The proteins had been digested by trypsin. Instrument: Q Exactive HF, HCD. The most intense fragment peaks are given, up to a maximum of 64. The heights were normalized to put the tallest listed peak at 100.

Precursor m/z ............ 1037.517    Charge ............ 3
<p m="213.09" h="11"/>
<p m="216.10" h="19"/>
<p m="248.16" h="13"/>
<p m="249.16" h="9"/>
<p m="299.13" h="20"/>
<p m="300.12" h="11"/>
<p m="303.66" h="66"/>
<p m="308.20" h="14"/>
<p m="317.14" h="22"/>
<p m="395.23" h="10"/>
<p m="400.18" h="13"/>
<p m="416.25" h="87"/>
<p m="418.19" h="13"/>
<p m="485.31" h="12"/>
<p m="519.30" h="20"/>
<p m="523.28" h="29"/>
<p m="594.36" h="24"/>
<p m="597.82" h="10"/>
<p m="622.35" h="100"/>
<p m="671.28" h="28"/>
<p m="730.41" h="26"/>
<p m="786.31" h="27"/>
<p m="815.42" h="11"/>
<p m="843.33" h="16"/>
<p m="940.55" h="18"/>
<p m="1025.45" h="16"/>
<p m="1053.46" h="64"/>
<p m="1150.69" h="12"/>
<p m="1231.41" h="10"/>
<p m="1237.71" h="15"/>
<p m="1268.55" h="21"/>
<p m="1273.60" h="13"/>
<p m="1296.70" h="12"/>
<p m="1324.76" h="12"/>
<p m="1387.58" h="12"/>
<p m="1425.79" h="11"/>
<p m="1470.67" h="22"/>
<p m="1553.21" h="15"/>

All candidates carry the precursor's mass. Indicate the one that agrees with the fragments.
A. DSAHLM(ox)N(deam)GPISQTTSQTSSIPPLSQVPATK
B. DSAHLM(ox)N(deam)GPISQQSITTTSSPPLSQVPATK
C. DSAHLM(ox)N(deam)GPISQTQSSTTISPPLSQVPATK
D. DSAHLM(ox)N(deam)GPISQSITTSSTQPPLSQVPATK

Candidate A. Totals of matched b and y ions: 15 for A, 10 for B, 11 for C and 10 for D.

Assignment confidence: 95%
Assignments:
248.16 → y2
416.25 → y4
730.41 → y7
940.55 → y9
519.30 → y10 2+
1150.69 → y11
1237.71 → y12
1324.76 → y13
1425.79 → y14
671.28 → b6
786.31 → b7
843.33 → b8
1053.46 → b10
1268.55 → b12
1470.67 → b14
249.16 → y5-H2O 2+
216.10 → SQ internal
299.13 → SQT-H2O internal
308.20 → IPP internal
317.14 → SQT internal
395.23 → SIPP internal
418.19 → SQTT internal
523.28 → PPLSQ internal
622.35 → PPLSQV internal